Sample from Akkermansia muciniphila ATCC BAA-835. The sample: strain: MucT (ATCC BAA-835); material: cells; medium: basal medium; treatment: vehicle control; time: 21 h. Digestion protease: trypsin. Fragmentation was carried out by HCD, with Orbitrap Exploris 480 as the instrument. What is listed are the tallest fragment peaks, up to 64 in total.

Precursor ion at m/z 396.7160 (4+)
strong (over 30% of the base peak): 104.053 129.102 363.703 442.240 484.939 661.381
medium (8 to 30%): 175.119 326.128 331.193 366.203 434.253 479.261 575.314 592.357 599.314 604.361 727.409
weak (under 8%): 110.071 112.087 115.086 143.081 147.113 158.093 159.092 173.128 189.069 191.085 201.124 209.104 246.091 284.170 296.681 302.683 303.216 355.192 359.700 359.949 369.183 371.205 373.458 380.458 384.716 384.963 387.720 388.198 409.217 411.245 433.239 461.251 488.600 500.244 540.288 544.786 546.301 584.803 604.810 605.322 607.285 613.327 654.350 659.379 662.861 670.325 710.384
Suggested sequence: MKVEVRDPSNPRR 95%
Formula: C65H114N24O20S
Matched intensity: 45%
Bond coverage: 6 of 12
Protein: Putative sigma E regulatory protein, MucB/RseB (Amuc_1499, B2UL48)
Taxon: Akkermansia muciniphila
Order taken from the database: V5-D7, P8-R12
Fragment annotation: 175.119: y1, 363.703: y6^2+, 366.203: y9^3+, 613.327: y10^2+, 409.217: y10^3+, 662.861: y11^2+, 442.240: y11^3+, 484.939: y12^3+, 158.093: y1-NH3, 411.245: y3-NH3, 355.192: y6-NH3^2+, 540.288: y9-NH3^2+, 604.810: y10-NH3^2+, 654.350: y11-NH3^2+, 371.205: int VRD, 500.244: int EVRD, 104.053: imm(M), 112.087: imm(R-NH3)